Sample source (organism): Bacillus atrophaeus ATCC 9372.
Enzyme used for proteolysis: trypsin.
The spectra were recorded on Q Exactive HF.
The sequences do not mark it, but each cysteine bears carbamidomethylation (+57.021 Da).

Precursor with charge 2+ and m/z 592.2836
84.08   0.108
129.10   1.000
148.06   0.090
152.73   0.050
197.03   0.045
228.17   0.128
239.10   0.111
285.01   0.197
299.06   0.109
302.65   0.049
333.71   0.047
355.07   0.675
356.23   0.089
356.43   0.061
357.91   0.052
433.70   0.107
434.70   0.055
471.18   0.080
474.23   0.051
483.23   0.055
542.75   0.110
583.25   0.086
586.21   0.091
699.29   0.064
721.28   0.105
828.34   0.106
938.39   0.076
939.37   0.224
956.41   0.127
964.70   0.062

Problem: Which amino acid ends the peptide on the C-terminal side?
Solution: It is glutamate (E).

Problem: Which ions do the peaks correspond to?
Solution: y1 (148.06) | y4 (471.18) | y5 (586.21) | y6 (699.29) | y7 (828.34) | y9²⁺ (542.75) | b2 (228.17) | b8²⁺ (483.23) | y8-H2O (938.39) | y8-NH3 (939.37) | b8-H2O²⁺ (474.23) | imm K-NH3 (84.08)

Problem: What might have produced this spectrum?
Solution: {"VKQELDHDAE": "firm, 99%"}